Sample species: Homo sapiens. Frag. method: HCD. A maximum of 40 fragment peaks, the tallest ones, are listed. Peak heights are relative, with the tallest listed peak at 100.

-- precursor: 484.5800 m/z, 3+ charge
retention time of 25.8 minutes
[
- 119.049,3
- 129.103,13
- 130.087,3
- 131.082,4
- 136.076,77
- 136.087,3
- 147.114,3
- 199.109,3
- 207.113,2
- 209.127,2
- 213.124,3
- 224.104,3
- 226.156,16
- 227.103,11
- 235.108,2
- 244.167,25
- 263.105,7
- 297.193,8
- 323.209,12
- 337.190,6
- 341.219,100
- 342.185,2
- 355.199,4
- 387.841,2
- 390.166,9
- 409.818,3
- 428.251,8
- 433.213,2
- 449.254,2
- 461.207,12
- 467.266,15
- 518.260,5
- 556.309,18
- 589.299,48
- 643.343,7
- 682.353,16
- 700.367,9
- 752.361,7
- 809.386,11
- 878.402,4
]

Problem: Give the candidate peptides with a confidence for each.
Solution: KPEYAYGSAGSPPK, probability 0.99

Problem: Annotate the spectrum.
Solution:
129.10 → y1-H2O
130.09 → y1-NH3
136.08 → imm. Y
147.11 → y1
199.11 → PE-CO internal
207.11 → YA-CO internal
209.13 → b2-NH3
226.16 → b2
227.10 → PE internal
235.11 → YA internal
244.17 → y2
323.21 → y3-H2O
337.19 → b3-H2O
341.22 → y3
355.20 → b3
390.17 → PEY internal
428.25 → y4
461.21 → PEYA internal
467.27 → y5-H2O
518.26 → b4
556.31 → y6
589.30 → b5
643.34 → y7
682.35 → y8-H2O
700.37 → y8
752.36 → b6
809.39 → b7
878.40 → b8-H2O

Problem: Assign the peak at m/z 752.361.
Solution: The peak at m/z 752.361 is the ion b6, which here means the first 6 residues (KPEYAY), charge 1+.

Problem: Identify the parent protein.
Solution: Peptidyl-prolyl cis-trans isomerase FKBP4 (FKBP4, Q02790), residues 108 to 121.

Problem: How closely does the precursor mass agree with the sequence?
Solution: A theoretical m/z of 484.5770 puts the error at +6.1 ppm.